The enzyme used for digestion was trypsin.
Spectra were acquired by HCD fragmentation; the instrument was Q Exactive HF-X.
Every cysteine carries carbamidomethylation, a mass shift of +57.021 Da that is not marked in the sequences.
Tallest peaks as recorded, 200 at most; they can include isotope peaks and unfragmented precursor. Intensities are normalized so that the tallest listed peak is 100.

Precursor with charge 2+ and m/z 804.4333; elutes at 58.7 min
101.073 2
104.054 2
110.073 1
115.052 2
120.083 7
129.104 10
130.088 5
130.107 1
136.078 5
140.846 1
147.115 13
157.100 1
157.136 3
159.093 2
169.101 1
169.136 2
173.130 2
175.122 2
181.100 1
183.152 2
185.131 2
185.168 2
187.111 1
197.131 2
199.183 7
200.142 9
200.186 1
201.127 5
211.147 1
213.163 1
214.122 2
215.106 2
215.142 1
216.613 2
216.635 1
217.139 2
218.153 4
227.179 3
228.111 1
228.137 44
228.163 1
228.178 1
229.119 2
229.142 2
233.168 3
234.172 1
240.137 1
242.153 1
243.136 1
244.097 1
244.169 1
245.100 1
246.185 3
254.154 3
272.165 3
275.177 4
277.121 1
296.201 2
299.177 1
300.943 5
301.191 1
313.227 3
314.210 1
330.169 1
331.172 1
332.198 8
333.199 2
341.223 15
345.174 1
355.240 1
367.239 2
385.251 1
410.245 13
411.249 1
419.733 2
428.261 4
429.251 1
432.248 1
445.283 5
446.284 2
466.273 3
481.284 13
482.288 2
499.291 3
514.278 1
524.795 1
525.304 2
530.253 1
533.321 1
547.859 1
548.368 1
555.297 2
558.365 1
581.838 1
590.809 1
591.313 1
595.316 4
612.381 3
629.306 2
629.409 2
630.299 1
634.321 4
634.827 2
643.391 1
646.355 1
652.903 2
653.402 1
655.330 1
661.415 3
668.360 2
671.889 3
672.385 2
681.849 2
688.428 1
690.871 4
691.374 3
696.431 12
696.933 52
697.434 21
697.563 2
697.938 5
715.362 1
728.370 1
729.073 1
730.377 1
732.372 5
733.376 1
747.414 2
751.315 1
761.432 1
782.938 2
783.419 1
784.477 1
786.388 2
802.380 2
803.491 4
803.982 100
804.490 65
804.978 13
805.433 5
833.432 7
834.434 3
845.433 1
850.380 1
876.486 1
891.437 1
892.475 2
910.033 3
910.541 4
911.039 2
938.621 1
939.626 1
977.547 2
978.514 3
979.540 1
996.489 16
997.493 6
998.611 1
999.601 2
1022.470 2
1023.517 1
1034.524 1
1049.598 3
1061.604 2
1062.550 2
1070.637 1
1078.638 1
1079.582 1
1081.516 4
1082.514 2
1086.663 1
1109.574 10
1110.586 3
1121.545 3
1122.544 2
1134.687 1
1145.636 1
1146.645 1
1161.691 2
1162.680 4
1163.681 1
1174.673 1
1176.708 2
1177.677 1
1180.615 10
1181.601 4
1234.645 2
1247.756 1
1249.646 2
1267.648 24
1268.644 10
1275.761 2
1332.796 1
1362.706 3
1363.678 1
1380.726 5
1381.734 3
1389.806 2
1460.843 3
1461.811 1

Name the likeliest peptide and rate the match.
1. [+43.0058]-AIISAIYTHEGYVK, 0.85

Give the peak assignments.
y1 147.115
y2 246.185
y4 466.273
y5 595.316
y6 732.372
y7 833.432
y8 996.489
y9 1109.574
y9++ 555.297
y10 1180.615
y10++ 590.809
y11 1267.648
y11++ 634.321
y12 1380.726
y12++ 690.871
y13++ 747.414
b1 115.052
b2 228.137
b3 341.223
b4 428.261
b5 499.291
b6 612.381
b8 876.486
b12++ 681.849
y1-H2O 129.104
y1-NH3 130.088
y11-H2O 1249.646
b4-H2O 410.245
b5-H2O 481.284
b11-H2O 1181.601
b11-H2O++ 591.313
a2 200.142
a3 313.227
AI-CO internal 157.136
IS-CO internal 173.130
AI internal 185.131
II-CO internal 199.183
IS internal 201.127
II internal 227.179
ISA-H2O internal 254.154
ISA internal 272.165
IIS-H2O internal 296.201
IIS internal 314.210
IISA internal 385.251
imm. H 110.073
imm. Y 136.078
y1-H2O 13C 130.107
II-CO internal 13C 200.186
b4-H2O 13C 411.249
b5-H2O 13C 482.288
y11++ 13C 634.827
y12++ 13C 691.374
y6 13C 733.376
y7 13C 834.434
y8 13C 997.493
y9 13C 1110.586
y11 13C 1268.644
y12 13C 1381.734

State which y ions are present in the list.
y1, y2, y4, y5, y6, y7, y8, y9, y10, y11, y12 and y13.

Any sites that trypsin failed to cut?
No.

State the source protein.
Phosphate/phosphite/phosphonate ABC transporter substrate-binding protein (RAK27_07230, A0AAW9JT57, Carnobacterium maltaromaticum), residues 278 to 291.